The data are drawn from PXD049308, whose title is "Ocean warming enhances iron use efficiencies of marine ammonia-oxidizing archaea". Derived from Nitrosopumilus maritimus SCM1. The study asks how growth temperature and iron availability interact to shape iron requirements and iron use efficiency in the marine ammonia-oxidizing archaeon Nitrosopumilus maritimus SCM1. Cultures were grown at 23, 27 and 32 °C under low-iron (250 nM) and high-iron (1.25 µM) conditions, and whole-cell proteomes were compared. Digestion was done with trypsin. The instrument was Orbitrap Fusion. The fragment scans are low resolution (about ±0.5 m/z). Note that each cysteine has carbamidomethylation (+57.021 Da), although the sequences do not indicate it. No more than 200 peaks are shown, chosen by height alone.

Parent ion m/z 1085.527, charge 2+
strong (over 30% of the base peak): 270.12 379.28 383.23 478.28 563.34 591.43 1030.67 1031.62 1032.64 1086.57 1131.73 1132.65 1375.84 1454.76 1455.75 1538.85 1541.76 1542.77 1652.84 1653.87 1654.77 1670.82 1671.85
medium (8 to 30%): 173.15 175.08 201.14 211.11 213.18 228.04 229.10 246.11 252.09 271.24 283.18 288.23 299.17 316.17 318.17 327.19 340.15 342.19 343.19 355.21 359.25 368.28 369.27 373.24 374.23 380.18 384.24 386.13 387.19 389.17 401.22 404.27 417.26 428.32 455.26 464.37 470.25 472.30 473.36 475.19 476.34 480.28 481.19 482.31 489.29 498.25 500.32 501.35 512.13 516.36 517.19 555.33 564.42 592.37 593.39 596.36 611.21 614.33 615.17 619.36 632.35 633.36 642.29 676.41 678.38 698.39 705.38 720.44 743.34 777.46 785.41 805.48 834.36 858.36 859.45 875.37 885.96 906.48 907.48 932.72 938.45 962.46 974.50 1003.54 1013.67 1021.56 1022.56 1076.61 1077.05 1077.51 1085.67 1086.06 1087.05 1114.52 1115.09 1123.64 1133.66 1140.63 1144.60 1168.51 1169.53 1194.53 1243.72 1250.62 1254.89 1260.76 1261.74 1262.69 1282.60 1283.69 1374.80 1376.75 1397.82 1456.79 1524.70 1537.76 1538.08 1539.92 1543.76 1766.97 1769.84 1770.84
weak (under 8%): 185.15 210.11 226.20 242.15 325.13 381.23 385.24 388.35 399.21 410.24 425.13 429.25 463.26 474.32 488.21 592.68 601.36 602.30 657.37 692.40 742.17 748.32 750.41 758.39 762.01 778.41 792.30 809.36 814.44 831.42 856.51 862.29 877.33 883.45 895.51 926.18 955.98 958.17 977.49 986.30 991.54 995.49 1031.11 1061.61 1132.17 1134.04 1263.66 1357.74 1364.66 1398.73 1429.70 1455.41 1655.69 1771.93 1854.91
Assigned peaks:
- a2, 173.15
- b2, 201.14
- b3-H2O, 270.12
- b3, 288.23
- a4, 373.24
- b4-H2O, 383.23
- y3, 389.17
- b4, 401.22
- a5, 472.30
- y4, 476.34
- b5-H2O, 482.31
- b5, 500.32
- y5, 563.34
- y5 M+1, 564.42
- a6, 601.36
- y6, 676.41
- b7-H2O, 698.39
- y7, 777.46
- y7 M+1, 778.41
- y8, 906.48
- y8 M+1, 907.48
- y9-H2O, 1003.54
- y9, 1021.56
- prec-H2O 2+, 1076.61
- y10, 1168.51
- y11, 1282.60
- y11 M+1, 1283.69
- y12, 1397.82
- y12 M+1, 1398.73
- y13, 1454.76
- y14, 1541.76
- y14 M+1, 1542.77
- y15, 1670.82
- y15 M+1, 1671.85
- y16, 1769.84
- y16 M+1, 1770.84
Interpretation: LSSIVESGDNFDETISSLEK 0.99
PTMs: none
Chemical formula: C92H148N22O38
Theoretical neutral mass: 2169.0325 Da
Backbone bonds with an ion: 16 of 19
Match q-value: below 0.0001
Protein's organism: Nitrosopumilus maritimus
Observed mass: 2169.039 Da
Order not shown by the fragments: L1-S2, L18-K20